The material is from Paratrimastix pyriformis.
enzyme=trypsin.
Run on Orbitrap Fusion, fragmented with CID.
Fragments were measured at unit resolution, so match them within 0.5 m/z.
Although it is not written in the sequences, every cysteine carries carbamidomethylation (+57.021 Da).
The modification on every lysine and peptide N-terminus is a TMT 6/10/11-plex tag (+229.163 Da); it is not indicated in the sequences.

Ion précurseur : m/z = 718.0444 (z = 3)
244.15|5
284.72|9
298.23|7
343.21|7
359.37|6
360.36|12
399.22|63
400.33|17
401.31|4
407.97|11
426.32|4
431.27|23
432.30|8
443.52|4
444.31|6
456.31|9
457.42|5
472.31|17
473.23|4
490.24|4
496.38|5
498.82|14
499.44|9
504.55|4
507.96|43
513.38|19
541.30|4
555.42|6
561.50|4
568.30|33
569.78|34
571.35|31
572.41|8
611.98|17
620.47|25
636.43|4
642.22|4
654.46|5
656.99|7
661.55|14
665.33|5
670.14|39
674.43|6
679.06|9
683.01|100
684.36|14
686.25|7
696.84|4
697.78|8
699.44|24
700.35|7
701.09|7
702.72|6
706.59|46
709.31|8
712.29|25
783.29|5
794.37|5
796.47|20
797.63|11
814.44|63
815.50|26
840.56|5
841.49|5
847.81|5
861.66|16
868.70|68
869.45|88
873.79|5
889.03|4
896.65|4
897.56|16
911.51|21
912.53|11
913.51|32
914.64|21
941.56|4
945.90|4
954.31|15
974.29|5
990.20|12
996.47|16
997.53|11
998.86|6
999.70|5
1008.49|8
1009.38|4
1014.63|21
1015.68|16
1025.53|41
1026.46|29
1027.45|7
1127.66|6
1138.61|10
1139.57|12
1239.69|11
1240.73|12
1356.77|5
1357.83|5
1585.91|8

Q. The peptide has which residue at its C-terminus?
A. Arginine [R].

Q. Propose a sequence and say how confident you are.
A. EIVQDVTLNDLDHANAR
Estimated confidence: secure

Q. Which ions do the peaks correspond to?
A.
- 284.72: y5 2+
- 343.21: y3-NH3
- 359.37: b1
- 360.36: y3
- 407.97: b5 2+ or y11-H2O 3+
- 431.27: y4
- 432.30: y4 isotope
- 444.31: a2
- 456.31: y8 2+
- 472.31: b2
- 473.23: b2 isotope
- 507.96: b7 2+
- 513.38: y9 2+
- 568.30: y5
- 569.78: y10 2+
- 571.35: b3
- 572.41: b3 isotope
- 620.47: y11 2+
- 665.33: y6-H2O
- 670.14: y12 2+
- 679.06: b10 2+
- 699.44: b4
- 700.35: b4 isotope
- 712.29: parent-H2O 3+
- 796.47: y7 or b5-H2O
- 814.44: b5
- 815.50: b5 isotope
- 861.66: b13 2+
- 911.51: y8
- 912.53: y8 isotope
- 913.51: b6
- 914.64: b6 isotope
- 954.31: b15 2+
- 996.47: b7-H2O
- 1008.49: y9-NH3
- 1009.38: y9-NH3 isotope
- 1014.63: b7
- 1015.68: b7 isotope
- 1025.53: y9
- 1026.46: y9 isotope
- 1127.66: b8
- 1138.61: y10
- 1239.69: y11
- 1356.77: b10

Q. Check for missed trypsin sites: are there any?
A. None present.

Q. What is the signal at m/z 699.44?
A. That peak, m/z 699.44, is b4: the first 4 residues (EIVQ), charge 1+.